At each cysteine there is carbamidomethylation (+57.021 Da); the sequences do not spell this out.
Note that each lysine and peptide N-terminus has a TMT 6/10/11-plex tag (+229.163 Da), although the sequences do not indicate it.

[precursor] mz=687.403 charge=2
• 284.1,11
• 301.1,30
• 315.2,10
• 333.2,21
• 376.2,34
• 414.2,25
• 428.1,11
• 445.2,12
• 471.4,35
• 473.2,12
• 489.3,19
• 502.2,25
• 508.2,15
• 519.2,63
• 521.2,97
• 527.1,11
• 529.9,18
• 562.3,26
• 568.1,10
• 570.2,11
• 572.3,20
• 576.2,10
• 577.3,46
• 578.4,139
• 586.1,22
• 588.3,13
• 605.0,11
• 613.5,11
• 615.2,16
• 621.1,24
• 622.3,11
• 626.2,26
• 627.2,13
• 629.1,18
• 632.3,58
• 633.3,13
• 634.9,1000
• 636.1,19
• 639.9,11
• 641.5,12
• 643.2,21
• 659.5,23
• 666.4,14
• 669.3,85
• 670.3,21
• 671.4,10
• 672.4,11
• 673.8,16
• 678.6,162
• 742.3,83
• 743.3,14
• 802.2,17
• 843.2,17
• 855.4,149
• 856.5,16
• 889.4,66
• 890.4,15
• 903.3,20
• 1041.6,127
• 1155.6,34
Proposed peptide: QITGLLWNLS - firm, 99%
Explained intensity: 28%; Bond coverage: 5 of 9; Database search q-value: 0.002; Neutral mass: 1372.791 Da; Cleavage: one end was not made by the enzyme; Stretches of unproven order: Q1-I2, T3-L5, L9-S10
Peak labels: y3 +NLS = 333.2, y4 +W = 519.2, y5 +L = 632.3, y8 +TGL = 903.3, b2 +QI = 471.4, b5 +TGL = 742.3, b6 +L = 855.4, b7 +W = 1041.6, b8 +N = 1155.6, y4-NH3 = 502.2, precursor-H2O^2 = 678.6, y5 M+1 = 633.3, b5 M+1 = 743.3, b6 M+1 = 856.5

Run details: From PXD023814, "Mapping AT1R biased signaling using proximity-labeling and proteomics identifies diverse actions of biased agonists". organism=Homo sapiens. Conditions of this sample: material: cells (streptavidin-enriched proximity-labeled proteins); genotype: doxycycline-inducible AT1R-APEX overexpression; extract: biotin-streptavidin enrichment; method: TMT multiplexed labeling, Orbitrap. Digested with trypsin. Fragmentation was done with CID. Low-resolution MS/MS; allow 0.5 m/z on fragment masses.